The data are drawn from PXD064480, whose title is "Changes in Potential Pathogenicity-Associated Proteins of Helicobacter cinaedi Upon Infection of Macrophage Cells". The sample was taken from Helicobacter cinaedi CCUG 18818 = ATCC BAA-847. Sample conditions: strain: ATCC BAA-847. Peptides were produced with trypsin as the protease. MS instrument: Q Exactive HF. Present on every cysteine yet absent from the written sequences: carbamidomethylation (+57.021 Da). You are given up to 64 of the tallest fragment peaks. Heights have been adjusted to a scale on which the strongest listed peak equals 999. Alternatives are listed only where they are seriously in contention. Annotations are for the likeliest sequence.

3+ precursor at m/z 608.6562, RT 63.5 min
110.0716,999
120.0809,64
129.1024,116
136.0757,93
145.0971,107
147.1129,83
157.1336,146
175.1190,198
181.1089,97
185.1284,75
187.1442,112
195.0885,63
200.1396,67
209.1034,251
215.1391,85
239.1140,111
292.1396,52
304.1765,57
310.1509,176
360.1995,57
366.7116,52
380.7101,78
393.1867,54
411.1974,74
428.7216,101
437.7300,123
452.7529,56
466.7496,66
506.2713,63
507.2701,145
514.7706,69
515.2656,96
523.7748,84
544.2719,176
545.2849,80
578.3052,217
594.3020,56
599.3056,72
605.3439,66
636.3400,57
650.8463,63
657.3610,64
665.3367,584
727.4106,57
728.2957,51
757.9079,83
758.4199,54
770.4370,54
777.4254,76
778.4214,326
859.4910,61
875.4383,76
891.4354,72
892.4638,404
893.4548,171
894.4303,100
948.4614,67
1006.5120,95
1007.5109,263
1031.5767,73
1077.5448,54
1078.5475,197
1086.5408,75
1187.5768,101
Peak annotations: Imm-H (110.0716); y6 (665.3367); y8 (892.4638); y7 (778.4214); AH internal (209.1034); y5 (578.3052); y1 (175.1190); b3 (310.1509); y4 (507.2701); y8-H2O 2+ (437.7300); TI-CO internal (187.1442); HT internal (239.1140); a2 (145.0971); AH-CO internal (181.1089); y9 2+ (515.2656); TI internal (215.1391); b10 2+ (523.7748); y14 2+ (757.9079); y7-H2O 2+ (380.7101); b8-H2O (777.4254); y8-NH3 (875.4383); y10 (1086.5408); b4 (411.1974); b10-H2O 2+ (514.7706); b9 2+ (466.7496); Imm-F (120.0809); y12 2+ (650.8463); b5-H2O (506.2713); GH internal (195.0885); y3 (360.1995); y11 2+ (594.3020); b4-H2O (393.1867); b3-H2O (292.1396)
Interpretation: TAHTILTGHNLSAFANR 99%
Modified residues: none
Formula: C79H126N26O24
Bond coverage: 13 of 16
Order taken from the database: T1-H3, A15-N16